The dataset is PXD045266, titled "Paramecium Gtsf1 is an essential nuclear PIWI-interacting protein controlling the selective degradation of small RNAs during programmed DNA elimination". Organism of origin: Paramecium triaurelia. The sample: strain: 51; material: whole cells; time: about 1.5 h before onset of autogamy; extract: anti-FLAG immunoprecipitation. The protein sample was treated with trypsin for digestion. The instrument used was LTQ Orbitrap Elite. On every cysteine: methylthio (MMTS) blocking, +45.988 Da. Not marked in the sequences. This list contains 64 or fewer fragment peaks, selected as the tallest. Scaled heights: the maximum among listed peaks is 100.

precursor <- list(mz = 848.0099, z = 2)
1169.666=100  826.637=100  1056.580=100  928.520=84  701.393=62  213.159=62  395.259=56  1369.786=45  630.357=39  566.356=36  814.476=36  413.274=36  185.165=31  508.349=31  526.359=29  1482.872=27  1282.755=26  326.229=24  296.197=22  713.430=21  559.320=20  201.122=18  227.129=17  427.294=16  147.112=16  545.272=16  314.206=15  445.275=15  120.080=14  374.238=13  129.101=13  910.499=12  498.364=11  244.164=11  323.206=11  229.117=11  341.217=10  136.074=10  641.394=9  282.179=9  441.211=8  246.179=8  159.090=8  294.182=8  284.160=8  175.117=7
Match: IVLSLLQNLAANAQVK
Est. probability: 99%
Mods: none
Calculated mass: 1694.0091 Da
Backbone bonds with an ion: 14 of 15
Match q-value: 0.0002
Precursor neutral mass: 1694.005 Da
Residues whose order the peaks leave open: I1-V2
What each peak is:
* 129.101 = y(1)-H2O
* 147.112 = y(1)
* 185.165 = a(2)
* 201.122 = int LS
* 213.159 = b(2)
* 246.179 = y(2)
* 296.197 = int LSL-H2O
* 314.206 = int LSL
* 374.238 = y(3)
* 395.259 = b(4)-H2O
* 413.274 = b(4)
* 427.294 = int LSLL
* 445.275 = y(4)
* 498.364 = a(5)
* 508.349 = b(5)-H2O
* 526.359 = b(5)
* 559.320 = y(5)
* 630.357 = y(6)
* 701.393 = y(7)
* 814.476 = y(8)
* 928.520 = y(9)
* 1056.580 = y(10)
* 1169.666 = y(11)
* 1282.755 = y(12)
* 1369.786 = y(13)
* 1482.872 = y(14)